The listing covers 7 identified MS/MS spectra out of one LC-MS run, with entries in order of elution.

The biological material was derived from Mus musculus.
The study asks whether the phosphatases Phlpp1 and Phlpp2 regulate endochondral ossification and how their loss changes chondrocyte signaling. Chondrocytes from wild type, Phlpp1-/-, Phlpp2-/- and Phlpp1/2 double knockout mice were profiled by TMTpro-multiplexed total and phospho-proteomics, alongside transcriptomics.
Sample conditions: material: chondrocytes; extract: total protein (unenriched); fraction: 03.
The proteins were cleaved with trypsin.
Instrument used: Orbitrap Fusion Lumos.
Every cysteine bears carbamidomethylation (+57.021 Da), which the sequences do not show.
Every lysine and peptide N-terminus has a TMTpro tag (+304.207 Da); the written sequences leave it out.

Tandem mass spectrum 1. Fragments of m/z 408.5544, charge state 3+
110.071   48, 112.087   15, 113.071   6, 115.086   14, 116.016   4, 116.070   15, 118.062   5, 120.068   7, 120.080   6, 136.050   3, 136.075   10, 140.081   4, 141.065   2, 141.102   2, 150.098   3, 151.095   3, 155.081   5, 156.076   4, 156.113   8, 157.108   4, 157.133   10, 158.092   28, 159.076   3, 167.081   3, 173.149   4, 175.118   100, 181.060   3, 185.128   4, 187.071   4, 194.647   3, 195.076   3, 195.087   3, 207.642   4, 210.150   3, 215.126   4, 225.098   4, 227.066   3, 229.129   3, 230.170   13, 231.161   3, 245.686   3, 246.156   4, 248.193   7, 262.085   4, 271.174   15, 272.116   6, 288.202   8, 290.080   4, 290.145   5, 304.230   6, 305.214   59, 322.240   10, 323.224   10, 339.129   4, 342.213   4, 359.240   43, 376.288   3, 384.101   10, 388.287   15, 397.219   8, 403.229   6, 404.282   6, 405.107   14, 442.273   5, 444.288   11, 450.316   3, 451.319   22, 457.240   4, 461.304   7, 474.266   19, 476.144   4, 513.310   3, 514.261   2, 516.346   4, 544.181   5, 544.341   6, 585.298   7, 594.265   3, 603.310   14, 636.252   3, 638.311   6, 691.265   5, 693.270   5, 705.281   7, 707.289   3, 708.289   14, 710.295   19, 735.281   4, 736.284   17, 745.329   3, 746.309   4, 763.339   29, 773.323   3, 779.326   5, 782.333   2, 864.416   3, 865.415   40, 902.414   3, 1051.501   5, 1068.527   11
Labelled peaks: y1 = 175.118, y2 = 288.202, y3 = 359.240, y4 = 474.266, y5 = 603.310, y6 = 763.339, b1(2+) = 231.161, b4 = 865.415, y1-H2O = 157.108, y1-NH3 = 158.092, y2-NH3 = 271.174, y3-NH3 = 342.213, y4-NH3 = 457.240, y5-H2O = 585.298, y6-H2O = 745.329, y6-NH3 = 746.309, internal CED = 405.107, internal CEDA = 476.144, immonium R-NH3 = 112.087, cleaved tag = 305.214
Top hit: RCEDALR (0.99)
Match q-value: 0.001; Precursor neutral mass: 1222.641 Da

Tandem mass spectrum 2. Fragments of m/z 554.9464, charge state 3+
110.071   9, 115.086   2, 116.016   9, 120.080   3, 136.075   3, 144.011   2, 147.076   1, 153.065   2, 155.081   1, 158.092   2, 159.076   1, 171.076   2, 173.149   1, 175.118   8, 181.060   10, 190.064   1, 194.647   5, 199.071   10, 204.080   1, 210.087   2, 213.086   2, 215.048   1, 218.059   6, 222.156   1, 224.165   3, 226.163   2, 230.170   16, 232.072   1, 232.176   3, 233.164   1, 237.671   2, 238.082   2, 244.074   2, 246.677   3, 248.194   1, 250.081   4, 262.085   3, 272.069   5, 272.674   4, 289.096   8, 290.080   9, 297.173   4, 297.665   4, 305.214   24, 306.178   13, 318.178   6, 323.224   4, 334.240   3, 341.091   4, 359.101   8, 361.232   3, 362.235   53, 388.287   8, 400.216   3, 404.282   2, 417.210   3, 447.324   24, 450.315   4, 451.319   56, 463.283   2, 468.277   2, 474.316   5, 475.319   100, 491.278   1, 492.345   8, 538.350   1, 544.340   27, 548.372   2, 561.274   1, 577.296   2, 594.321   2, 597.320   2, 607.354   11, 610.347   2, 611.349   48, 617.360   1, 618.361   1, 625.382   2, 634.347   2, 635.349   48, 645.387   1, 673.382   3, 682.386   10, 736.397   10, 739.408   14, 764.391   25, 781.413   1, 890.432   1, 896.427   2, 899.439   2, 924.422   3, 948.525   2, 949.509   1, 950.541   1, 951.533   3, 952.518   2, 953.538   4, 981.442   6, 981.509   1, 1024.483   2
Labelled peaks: y1 = 451.319, y1(2+) = 226.163, y2 = 611.349, y2(2+) = 306.178, y3 = 682.386, y4 = 739.408, y5 = 899.439, b1 = 362.235, b2 = 475.319, b3 = 635.349, b4 = 764.391, b5 = 924.422, b6 = 981.442, y2-NH3 = 594.321, y2-NH3(2+) = 297.665, a1 = 334.240, a2 = 447.324, a3 = 607.354, a4 = 736.397, a5 = 896.427, internal CG-CO = 190.064, internal CG = 218.059, internal CE-CO = 262.085, internal CE-H2O = 272.069, internal CGA = 289.096, internal CE = 290.080, cleaved tag = 305.214
Top hit: GICECGACK (0.99)
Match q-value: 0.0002; Precursor neutral mass: 1661.817 Da

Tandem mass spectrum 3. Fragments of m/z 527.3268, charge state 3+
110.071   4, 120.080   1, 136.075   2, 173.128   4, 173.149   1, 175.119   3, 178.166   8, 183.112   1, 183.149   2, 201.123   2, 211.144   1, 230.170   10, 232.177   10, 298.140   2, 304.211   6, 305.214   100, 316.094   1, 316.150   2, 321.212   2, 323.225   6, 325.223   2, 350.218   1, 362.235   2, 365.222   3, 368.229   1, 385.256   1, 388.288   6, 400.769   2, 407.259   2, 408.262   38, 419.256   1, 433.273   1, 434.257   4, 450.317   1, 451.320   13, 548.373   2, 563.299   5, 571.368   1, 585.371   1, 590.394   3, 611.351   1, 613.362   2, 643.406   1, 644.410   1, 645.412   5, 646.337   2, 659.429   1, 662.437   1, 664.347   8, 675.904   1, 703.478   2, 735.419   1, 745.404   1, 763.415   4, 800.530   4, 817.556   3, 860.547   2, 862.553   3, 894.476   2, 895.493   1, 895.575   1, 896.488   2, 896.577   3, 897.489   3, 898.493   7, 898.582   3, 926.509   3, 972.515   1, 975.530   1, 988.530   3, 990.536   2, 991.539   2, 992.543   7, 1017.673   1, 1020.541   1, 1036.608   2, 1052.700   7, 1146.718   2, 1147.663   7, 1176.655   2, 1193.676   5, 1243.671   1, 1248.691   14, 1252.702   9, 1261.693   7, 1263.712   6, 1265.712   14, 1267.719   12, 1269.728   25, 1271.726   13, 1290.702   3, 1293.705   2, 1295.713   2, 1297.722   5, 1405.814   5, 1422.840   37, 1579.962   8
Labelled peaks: y1 = 451.320, y2(2+) = 304.211, y4 = 817.556, y6 = 1017.673, y7 = 1146.718, b1 = 434.257, b2 = 563.299, b3 = 664.347, b4 = 763.415, y2-NH3 = 590.394, y3-NH3 = 703.478, y4-NH3 = 800.530, y4-NH3(2+) = 400.769, b3-H2O = 646.337, b4-H2O = 745.404, a4 = 735.419, prec = 1579.962, cleaved tag = 305.214
Top hit: EETVPLRK (0.90)
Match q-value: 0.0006; Precursor neutral mass: 1578.959 Da

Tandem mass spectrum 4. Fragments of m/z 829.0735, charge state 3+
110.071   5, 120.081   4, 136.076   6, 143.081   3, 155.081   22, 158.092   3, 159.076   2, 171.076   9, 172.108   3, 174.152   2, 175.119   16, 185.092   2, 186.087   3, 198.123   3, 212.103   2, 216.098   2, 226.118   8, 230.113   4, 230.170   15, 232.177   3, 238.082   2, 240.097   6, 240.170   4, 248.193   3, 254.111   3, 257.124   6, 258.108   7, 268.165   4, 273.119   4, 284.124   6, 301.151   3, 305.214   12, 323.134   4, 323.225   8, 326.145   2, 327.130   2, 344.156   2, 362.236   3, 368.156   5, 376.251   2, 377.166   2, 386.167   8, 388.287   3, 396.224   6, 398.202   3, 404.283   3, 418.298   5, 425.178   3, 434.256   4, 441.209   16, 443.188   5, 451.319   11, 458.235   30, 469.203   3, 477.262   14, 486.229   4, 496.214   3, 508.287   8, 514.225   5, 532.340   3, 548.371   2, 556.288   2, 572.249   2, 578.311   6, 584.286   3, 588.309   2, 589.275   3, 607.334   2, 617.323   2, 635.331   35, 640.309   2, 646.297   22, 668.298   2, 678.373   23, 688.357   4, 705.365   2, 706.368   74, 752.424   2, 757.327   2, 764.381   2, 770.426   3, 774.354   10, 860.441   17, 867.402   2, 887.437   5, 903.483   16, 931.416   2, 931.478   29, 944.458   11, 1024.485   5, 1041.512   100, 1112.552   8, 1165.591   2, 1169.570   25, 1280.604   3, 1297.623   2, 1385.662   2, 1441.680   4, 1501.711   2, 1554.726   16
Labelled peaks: y1 = 175.119, y4 = 458.235, y5 = 589.275, y6 = 646.297, y7 = 774.354, y8 = 887.437, y9 = 944.458, y10 = 1041.512, y11 = 1112.552, y12 = 1169.570, y13 = 1297.623, y15 = 1441.680, y16 = 1554.726, b1 = 362.236, b2 = 477.262, b3 = 578.311, b4 = 635.331, b5 = 706.368, b7 = 860.441, b8 = 931.478, y1-NH3 = 158.092, y3-NH3 = 344.156, y4-NH3 = 441.209, y5-NH3 = 572.249, y7-NH3 = 757.327, y10-NH3 = 1024.485, y13-NH3 = 1280.604, y13-H2O(2+) = 640.309, b4-H2O = 617.323, b5-H2O = 688.357, a4 = 607.334, a5 = 678.373, a8 = 903.483, internal P(+15.99)G-CO = 143.081, internal PG = 155.081, internal TG = 159.076, internal P(+15.99)G = 171.076, internal AP(+15.99) = 185.092, internal QG = 186.087, internal TGA-H2O = 212.103, internal SQ = 216.098, internal GAP = 226.118, internal TGA = 230.113, internal P(+15.99)GS-H2O = 240.097, internal QGA = 257.124, internal P(+15.99)GS = 258.108, internal PGL = 268.165, internal GSQ = 273.119, internal PGE = 284.124, internal P(+15.99)GSQ = 386.167, internal PGLQ = 396.224, internal P(+15.99)GSQG = 443.188, internal P(+15.99)GSQGA = 514.225, internal PGLQGM = 584.286, cleaved tag = 305.214
Top hit: GDTGAPGAP(+15.99)GSQGAPGLQGMPGER (0.99)
Precursor neutral mass: 2484.199 Da

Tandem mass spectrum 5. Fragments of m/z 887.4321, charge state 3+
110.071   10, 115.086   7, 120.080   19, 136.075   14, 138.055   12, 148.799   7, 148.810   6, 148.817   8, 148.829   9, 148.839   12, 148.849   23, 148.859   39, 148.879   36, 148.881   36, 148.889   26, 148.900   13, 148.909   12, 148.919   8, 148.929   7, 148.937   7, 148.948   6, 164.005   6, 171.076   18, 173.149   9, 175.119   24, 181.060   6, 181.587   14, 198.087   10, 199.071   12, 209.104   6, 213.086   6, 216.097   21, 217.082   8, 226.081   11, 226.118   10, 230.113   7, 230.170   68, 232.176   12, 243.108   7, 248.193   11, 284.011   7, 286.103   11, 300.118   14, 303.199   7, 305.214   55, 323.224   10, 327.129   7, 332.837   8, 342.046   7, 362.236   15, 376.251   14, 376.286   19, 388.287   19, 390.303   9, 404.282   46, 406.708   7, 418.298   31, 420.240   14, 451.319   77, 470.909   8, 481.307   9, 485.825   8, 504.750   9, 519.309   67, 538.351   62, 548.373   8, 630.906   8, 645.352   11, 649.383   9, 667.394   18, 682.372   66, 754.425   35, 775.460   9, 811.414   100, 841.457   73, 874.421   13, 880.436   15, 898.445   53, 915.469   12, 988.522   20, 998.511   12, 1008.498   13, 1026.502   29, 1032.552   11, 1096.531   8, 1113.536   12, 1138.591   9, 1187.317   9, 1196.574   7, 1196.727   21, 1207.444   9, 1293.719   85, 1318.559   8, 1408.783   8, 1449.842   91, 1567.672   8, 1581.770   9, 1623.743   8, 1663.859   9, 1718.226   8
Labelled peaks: y1 = 451.319, y2 = 538.351, y3 = 667.394, y4 = 754.425, y5 = 841.457, y6 = 988.522, b1 = 404.282, b2 = 519.309, b3 = 682.372, b4 = 811.414, b5 = 898.445, b6 = 1026.502, b7 = 1113.536, y3-H2O = 649.383, b5-H2O = 880.436, b6-H2O = 1008.498, b8-H2O = 1196.574, a1 = 376.286, a6 = 998.511, immonium F = 120.080, immonium Y = 136.075, cleaved tag = 305.214
Top hit: VDYESQSTDTQNFSSESK (0.99)
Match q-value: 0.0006; Precursor neutral mass: 2659.274 Da

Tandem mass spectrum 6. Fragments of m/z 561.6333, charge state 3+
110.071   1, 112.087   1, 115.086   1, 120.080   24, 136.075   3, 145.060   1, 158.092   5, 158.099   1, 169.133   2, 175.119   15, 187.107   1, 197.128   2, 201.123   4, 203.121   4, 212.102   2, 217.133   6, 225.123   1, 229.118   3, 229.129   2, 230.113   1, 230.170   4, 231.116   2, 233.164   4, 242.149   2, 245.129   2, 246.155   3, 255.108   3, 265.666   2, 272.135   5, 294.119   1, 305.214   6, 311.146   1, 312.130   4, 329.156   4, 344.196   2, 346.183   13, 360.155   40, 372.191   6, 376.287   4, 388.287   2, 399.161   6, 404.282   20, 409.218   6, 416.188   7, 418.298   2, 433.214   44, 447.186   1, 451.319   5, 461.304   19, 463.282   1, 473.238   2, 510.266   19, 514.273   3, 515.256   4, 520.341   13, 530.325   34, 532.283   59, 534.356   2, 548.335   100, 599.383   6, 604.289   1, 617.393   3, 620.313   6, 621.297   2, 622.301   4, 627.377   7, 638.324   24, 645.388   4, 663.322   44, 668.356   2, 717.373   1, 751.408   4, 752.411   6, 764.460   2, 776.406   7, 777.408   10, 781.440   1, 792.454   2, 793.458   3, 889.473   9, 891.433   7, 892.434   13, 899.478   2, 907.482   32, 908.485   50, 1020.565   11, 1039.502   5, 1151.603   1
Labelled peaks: y1 = 175.119, y3 = 346.183, y4 = 433.214, y5 = 532.283, y6 = 663.322, y7 = 776.406, y8 = 891.433, b1 = 404.282, b2 = 461.304, b3 = 548.335, b4 = 645.388, b5 = 792.454, b6 = 907.482, b7 = 1020.565, b8 = 1151.603, y1-NH3 = 158.092, y2-NH3 = 272.135, y3-NH3 = 329.156, y4-NH3 = 416.188, y5-H2O = 514.273, y5-NH3 = 515.256, b3-H2O = 530.325, b4-H2O = 627.377, b6-H2O = 889.473, a1 = 376.287, a3 = 520.341, a4 = 617.393, a5 = 764.460, internal GS = 145.060, internal VS = 187.107, internal DL-CO = 201.123, internal MV-CO = 203.121, internal PF-CO = 217.133, internal DL = 229.118, internal MV = 231.116, internal PF = 245.129, internal PFD = 360.155, internal SPFD = 447.186, internal PFDL = 473.238, immonium R-NH3 = 112.087, immonium F = 120.080, cleaved tag = 305.214
Top hit: VGSPFDLMVSGNR (0.99)
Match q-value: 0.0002; Precursor neutral mass: 1681.878 Da

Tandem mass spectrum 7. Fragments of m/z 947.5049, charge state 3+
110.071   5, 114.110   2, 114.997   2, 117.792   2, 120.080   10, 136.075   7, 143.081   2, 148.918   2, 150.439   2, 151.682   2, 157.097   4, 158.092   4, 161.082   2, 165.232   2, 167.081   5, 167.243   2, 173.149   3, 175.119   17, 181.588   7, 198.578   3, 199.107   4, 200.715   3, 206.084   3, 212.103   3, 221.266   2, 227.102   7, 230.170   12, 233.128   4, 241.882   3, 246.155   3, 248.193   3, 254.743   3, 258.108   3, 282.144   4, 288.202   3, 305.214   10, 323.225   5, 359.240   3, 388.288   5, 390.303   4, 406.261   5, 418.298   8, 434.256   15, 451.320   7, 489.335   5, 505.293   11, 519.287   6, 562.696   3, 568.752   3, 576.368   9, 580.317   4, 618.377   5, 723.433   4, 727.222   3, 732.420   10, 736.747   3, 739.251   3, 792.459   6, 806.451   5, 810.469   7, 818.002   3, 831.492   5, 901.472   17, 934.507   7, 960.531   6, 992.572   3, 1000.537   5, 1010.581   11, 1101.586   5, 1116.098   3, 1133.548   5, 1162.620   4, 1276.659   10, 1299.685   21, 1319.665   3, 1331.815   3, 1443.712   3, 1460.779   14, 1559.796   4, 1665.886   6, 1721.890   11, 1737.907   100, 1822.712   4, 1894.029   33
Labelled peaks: y1 = 175.119, y2 = 288.202, y5 = 519.287, y9 = 901.472, y10 = 1000.537, y11 = 1101.586, y13 = 1299.685, y15 = 1559.796, b1 = 418.298, b2 = 489.335, b3 = 576.368, b4 = 723.433, b5 = 810.469, b7 = 1010.581, y1-NH3 = 158.092, b5-H2O = 792.459, b7-H2O = 992.572, b14-H2O = 1721.890, a1 = 390.303, immonium F = 120.080, immonium Y = 136.075, cleaved tag = 305.214
Top hit: LASFSLSPSSPYPTTVGPVESSGLR (0.99)
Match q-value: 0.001; Precursor neutral mass: 2839.493 Da
Probable second peptide in the scan: EAINVEQAFQTIAR/2 at m/z 947.52, with y2 = 246.155, y3 = 359.240, b2 = 505.293, b3 = 618.377, b4 = 732.420, y7 = 806.451, b5 = 831.492, y8 = 934.507, b6 = 960.531, y10 = 1162.620, y11 = 1276.659, y13 = 1460.779